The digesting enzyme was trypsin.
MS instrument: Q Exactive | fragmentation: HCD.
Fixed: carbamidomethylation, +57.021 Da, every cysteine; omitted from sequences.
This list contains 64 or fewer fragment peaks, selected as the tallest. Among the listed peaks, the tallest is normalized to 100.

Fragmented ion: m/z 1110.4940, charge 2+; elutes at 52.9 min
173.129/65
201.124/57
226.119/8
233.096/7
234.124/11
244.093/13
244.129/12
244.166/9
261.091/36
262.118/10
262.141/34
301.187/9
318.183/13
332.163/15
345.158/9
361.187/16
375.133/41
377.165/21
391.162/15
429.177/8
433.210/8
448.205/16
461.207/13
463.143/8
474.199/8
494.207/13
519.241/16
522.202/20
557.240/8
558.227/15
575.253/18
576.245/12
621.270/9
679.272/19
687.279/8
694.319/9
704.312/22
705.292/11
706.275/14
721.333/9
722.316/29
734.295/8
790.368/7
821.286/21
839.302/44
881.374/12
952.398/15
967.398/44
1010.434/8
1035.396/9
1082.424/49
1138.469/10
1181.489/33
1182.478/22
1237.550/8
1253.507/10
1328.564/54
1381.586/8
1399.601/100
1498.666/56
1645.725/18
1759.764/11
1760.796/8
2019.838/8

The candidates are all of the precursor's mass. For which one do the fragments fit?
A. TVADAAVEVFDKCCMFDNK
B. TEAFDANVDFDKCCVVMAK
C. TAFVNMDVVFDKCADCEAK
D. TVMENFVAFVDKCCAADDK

D (TVMENFVAFVDKCCAADDK).

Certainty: 99%
Assignments: {"y2": 262.141, "y3": 377.165, "y4": 448.205, "y5": 519.241, "y6": 679.272, "y7": 839.302, "y8": 967.398, "y9": 1082.424, "y10": 1181.489, "y11": 1328.564, "y12": 1399.601, "y13": 1498.666, "y14": 1645.725, "y15": 1759.764, "y17": 2019.838, "y17^2": 1010.434, "b2": 201.124, "b3": 332.163, "b4": 461.207, "b5": 575.253, "b6": 722.316, "y2-H2O": 244.129, "y7-H2O": 821.286, "y12-H2O": 1381.586, "b5-H2O": 557.240, "b5-NH3": 558.227, "b6-H2O": 704.312, "b6-NH3": 705.292, "a2": 173.129, "a4": 433.210, "a6": 694.319, "internal ME-CO": 233.096, "internal NF-CO": 234.124, "internal EN": 244.093, "internal ME": 261.091, "internal NF": 262.118, "internal FVA": 318.183, "internal NFV": 361.187, "internal MEN": 375.133, "internal ENF": 391.162, "internal CCAA": 463.143, "internal VMEN": 474.199, "internal MENF": 522.202}